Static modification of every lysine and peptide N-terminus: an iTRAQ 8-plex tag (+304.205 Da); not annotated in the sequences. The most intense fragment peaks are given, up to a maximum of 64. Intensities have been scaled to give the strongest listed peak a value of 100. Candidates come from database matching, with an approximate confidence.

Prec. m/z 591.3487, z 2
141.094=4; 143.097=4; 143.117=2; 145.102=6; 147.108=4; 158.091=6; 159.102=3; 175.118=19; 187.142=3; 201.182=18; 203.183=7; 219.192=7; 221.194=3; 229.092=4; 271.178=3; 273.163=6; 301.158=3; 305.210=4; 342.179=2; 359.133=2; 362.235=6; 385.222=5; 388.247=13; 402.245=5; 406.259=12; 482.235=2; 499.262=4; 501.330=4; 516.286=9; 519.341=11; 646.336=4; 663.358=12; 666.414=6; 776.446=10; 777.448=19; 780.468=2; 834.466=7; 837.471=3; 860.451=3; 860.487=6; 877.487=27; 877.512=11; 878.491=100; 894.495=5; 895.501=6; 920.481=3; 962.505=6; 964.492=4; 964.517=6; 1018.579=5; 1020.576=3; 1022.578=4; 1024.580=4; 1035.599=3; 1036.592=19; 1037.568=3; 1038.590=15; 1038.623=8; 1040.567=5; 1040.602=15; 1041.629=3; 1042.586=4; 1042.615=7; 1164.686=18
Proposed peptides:
1. TLFNGGIR (firm, 99%)
Calculated mass: 1180.6871 Da | Error: -3.6 ppm | Measured neutral mass: 1180.683 Da | Order not shown by the fragments: none
Explained peaks: 158.091 y(1)-NH3 | 175.118 y(1) | 229.092 NGG internal | 271.178 y(2)-NH3 | 305.210 tag ion | 385.222 y(4)-NH3 | 402.245 y(4) | 406.259 b(1) | 499.262 y(5)-NH3 | 501.330 b(2)-H2O | 516.286 y(5) | 519.341 b(2) | 646.336 y(6)-NH3 | 663.358 y(6) | 666.414 b(3) | 776.446 y(7) | 780.468 b(4) | 837.471 b(5) | 894.495 b(6)

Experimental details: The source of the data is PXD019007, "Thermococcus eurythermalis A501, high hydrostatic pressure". organism=Thermococcus eurythermalis. Quantitative proteomics of the hyperthermophilic, piezophilic archaeon Thermococcus eurythermalis A501 under extreme stresses, here high hydrostatic pressure. Cells grown at 40 MPa (at 85°C and 95°C) were compared with the optimal condition (85°C, pH 7, 2.3% NaCl, 10 MPa), using quadruplicate cultures and 8-plex iTRAQ labelling. Sample details: strain: A501; material: cells; medium: Thermococcales rich medium; genome: CP008887-CP008888. The proteins were cleaved with trypsin. Data acquired on TripleTOF 5600.